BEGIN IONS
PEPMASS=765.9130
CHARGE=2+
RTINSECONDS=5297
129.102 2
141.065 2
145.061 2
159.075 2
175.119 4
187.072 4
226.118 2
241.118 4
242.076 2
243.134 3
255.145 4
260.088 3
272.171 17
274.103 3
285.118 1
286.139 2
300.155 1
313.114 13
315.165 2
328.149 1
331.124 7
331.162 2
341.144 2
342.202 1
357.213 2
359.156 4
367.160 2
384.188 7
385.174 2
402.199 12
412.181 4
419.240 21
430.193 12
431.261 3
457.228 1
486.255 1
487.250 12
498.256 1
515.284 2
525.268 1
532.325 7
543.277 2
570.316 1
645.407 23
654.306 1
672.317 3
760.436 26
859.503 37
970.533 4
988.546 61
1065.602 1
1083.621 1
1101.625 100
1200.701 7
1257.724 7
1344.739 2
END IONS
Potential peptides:
1. ADSGVLEVDLLFPR [0.99]
Molecular formula: C69H111N17O22
Precursor error: +1.6 ppm
Explained intensity: 88%
Bonds covered: 12 of 13
Ions assigned:
- 145.061: internal-SG
- 159.075: a2
- 175.119: y1
- 187.072: b2
- 242.076: internal-DSG-18
- 243.134: internal-LE
- 255.145: y2-17
- 260.088: internal-DSG
- 272.171: y2
- 274.103: b3
- 313.114: b4-18
- 331.124: b4
- 342.202: internal-VLE
- 357.213: internal-SGVL
- 359.156: internal-DSGV
- 402.199: a5
- 412.181: b5-18
- 419.240: y3
- 430.193: b5
- 457.228: internal-LEVD
- 515.284: a6
- 525.268: b6-18
- 532.325: y4
- 543.277: b6
- 645.407: y5
- 654.306: b7-18
- 672.317: b7
- 760.436: y6
- 859.503: y7
- 970.533: y8-18
- 988.546: y8
- 1083.621: y9-18
- 1101.625: y9
- 1200.701: y10
- 1257.724: y11

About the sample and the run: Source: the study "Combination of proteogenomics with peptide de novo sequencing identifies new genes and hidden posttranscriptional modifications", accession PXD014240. Derived from Sordaria macrospora. Conditions of this sample: strain: R19027 (wild type); genotype: wild type; genome: PRJNA391581; material: mycelium; time: 7 days; medium: BMM liquid medium; method: trypsin digestion, pH 8. Proteolysis: trypsin.